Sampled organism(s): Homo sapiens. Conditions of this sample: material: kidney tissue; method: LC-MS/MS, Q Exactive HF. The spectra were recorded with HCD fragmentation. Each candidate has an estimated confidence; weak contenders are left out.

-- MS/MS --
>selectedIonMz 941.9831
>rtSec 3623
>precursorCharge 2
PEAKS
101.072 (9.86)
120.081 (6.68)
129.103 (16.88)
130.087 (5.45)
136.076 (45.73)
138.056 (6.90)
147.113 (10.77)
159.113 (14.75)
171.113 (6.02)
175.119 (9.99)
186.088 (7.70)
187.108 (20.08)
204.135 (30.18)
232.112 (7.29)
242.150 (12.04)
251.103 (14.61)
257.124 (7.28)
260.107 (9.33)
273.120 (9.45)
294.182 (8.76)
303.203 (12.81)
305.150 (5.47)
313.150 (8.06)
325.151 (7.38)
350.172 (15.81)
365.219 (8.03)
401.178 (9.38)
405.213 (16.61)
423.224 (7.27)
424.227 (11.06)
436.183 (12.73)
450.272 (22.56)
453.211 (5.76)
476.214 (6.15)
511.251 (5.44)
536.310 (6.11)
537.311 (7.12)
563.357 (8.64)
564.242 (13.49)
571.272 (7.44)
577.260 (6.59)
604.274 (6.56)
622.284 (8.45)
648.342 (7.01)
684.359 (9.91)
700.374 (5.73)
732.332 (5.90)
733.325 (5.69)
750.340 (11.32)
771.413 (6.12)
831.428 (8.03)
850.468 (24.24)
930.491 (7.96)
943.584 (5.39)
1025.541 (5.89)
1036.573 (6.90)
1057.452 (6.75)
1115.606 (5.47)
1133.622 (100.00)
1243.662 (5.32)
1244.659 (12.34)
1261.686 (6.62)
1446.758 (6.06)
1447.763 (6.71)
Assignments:
ion	m/z
y1	147.113
y2	204.135
y3	303.203
y4	450.272
y5	563.357
y8	850.468
y10	1036.573
y11	1133.622
y12	1261.686
y14	1446.758
b2	187.108
b3	350.172
b6	622.284
b7	750.340
y1-H2O	129.103
y1-NH3	130.087
y11-H2O	1115.606
y12-H2O	1243.662
y12-NH3	1244.659
b5-H2O	476.214
b6-H2O	604.274
b7-H2O	732.332
a2	159.113
internal-GQ	186.088
internal-YS	251.103
internal-QQ	257.124
internal-SGQ	273.120
internal-QPS	313.150
internal-SGQQ	401.178
internal-YSGQ	436.183
internal-PSVGTE	571.272
immonium Q	101.072
immonium F	120.081
immonium Y	136.076
y14 M+1	1447.763
Hits:
#1 SVYSGQQPSVGTEIFVGK 99%
Elemental formula: C84H131N21O28 | Calculated monoisotopic mass: 1881.9472 Da | Cleavages seen: 12 of 17 | Protein's organism: Homo sapiens | Stretches of unproven order: S1-V2, G5-Q6, S9-V10, G11-E13